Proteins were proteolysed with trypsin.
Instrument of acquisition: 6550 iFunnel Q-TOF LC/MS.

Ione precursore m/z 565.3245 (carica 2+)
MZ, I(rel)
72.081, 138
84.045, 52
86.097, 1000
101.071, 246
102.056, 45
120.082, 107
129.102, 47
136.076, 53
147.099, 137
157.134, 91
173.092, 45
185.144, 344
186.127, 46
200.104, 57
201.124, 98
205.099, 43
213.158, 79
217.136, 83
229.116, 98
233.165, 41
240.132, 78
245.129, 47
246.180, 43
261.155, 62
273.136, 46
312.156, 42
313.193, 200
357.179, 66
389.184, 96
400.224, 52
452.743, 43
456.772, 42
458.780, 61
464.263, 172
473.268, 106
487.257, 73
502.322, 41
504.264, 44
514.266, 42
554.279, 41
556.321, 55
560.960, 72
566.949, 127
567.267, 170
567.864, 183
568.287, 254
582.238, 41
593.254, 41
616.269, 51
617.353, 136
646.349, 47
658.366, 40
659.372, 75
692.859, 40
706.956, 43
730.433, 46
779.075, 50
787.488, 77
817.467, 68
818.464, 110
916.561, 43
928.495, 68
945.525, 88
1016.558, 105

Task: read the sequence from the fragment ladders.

The uncharged mass of the precursor at m/z 565.3245 (2+) is 1128.634 Da.

Beginning at water plus a proton (19.018), read the y ions from the C-terminus:
y ion 504.264: +485.246 = an unresolved gap
y ion 617.353: +113.089 = L/I
y ion 730.433: +113.080 = L/I
y ion 817.467: +87.034 = S
y ion 945.525: +128.058 = Q
y ion 1016.558: +71.033 = A
The gap from the last y ion to the whole peptide (MH+) is 113.08, which corresponds to L/I

b series, read from the N-terminus, starting from a proton (1.007):
b ion 313.193: +312.186 = maybe R + R
b ion 400.224: +87.031 = S

From these steps alone: LAQSLL[485.246]. Mass does not tell L from I, so L stands for either.

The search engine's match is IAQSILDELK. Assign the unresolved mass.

DELK weighs 485.249, for the gap of 485.246.
Its calculated mass is 1128.639 Da, and the precursor gives 1128.634.

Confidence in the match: very high
Peak annotations:
mz,ion
504.264,y4
617.353,y5 +L
730.433,y6 +I
817.467,y7 +S
945.525,y8 +Q
473.268,y8++
1016.558,y9 +A
313.193,b3 +IAQ
400.224,b4 +S
129.102,y1-H2O
928.495,y8-NH3
464.263,y8-H2O++
157.134,a2
556.321,p-H2O++
84.045,immonium E-H2O
86.097,immonium L/I
101.071,immonium Q
102.056,immonium E